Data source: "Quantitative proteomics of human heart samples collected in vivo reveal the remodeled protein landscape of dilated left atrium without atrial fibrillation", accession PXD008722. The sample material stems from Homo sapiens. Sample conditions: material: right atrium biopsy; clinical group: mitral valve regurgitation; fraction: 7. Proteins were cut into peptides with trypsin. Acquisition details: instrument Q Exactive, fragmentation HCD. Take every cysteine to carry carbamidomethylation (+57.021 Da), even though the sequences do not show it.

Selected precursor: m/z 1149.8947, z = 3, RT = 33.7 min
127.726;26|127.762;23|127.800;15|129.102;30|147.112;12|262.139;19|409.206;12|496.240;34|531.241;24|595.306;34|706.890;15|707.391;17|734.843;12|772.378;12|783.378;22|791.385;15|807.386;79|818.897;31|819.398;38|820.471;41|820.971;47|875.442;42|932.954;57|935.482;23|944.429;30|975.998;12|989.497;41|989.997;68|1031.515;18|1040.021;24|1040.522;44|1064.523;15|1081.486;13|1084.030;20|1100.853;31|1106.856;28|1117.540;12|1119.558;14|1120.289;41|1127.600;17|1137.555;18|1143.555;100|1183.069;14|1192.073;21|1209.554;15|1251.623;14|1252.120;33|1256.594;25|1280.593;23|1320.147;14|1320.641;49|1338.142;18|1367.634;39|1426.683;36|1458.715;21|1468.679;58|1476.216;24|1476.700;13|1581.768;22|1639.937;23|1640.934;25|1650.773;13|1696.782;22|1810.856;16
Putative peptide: KTEGDLQGDHQKEVALDITSSEEKPDVSFDK at M+2
Probability correct: 99%
Elemental formula: C146H233N39O57
Monoisotopic mass: 3444.6533 Da
Explained intensity: 65%
Protein: Complex I intermediate-associated protein 30, mitochondrial (NDUFAF1, Q9Y375)
Residues: 54-84
Taxon: Homo sapiens
Order not fixed by the main ion series: K1-D5, L6-Q7, G8-D9, K12-V14, S21-E22, P25-D26
Peak labels: y1-H2O (129.102), y1 (147.112), y2 (262.139), y3 (409.206), y4 (496.240), b5 (531.241), y5 (595.306), y13^2 (734.843), b7 (772.378), b14^2 (783.378), y14^2 (791.385), y7 (807.386), b15^2 (818.897), b15^2 iso1 (819.398), b16^2 (875.442), b17^2 (932.954), y8 (935.482), b9 (944.429), b18^2 (989.497), b18^2 iso1 (989.997), b19-NH3^2 (1031.515), b19^2 (1040.021), b19^2 iso1 (1040.522), y9 (1064.523), b10 (1081.486), p-NH3^3 (1143.555), b11 (1209.554), y22^2 (1251.623), y22^2 iso1 (1252.120), y11 (1280.593), b24^2 (1320.147), b24^2 iso1 (1320.641), y12 (1367.634), y13 (1468.679), y14 (1581.768), y30-NH3^2 (1650.773), y15 (1696.782)